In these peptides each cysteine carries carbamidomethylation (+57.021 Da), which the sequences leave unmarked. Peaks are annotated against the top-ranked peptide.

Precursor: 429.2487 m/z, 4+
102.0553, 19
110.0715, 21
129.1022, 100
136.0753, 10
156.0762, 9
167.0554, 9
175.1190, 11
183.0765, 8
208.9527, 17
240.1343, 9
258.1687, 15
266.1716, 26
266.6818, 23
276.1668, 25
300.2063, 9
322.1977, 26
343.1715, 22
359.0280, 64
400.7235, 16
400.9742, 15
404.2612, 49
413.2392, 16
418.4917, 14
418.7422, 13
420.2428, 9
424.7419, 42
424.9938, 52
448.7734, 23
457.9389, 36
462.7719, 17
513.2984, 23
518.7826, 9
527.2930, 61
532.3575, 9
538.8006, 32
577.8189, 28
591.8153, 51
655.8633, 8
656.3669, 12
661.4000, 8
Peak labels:
175.1190 → y1
276.1668 → y2
404.2612 → y3
532.3575 → y4
266.6818 → y4++
661.4000 → y5
457.9389 → y11+++
343.1715 → b3
413.2392 → b7++
462.7719 → b8++
527.2930 → b9++
591.8153 → b10++
655.8633 → b11++
258.1687 → y4-NH3++
322.1977 → y5-H2O++
518.7826 → b9-NH3++
424.7419 → parent-H2O++++
424.9938 → parent-NH3++++
102.0553 → Imm-E
656.3669 → b11++ isotope
Top hit: RGEVRLNVEEKKTR
Reliability: almost certain
Formula: C71H128N26O23
Theoretical neutral mass: 1712.9646 Da
Share of listed intensity explained: 53%
Measured neutral mass: 1712.966 Da
Specificity: one end was not made by the enzyme

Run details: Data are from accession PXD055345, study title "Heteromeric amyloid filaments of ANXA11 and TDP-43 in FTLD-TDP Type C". The sample was sourced from Homo sapiens. Conditions of this sample: material: prefrontal cortex, sarkosyl-insoluble filament extract; clinical group: FTLD-TDP type C; extract: sarkosyl-insoluble, chymotrypsin digest; fraction: 2. For digestion, chymotrypsin was used. Measured on Q Exactive Plus (HCD).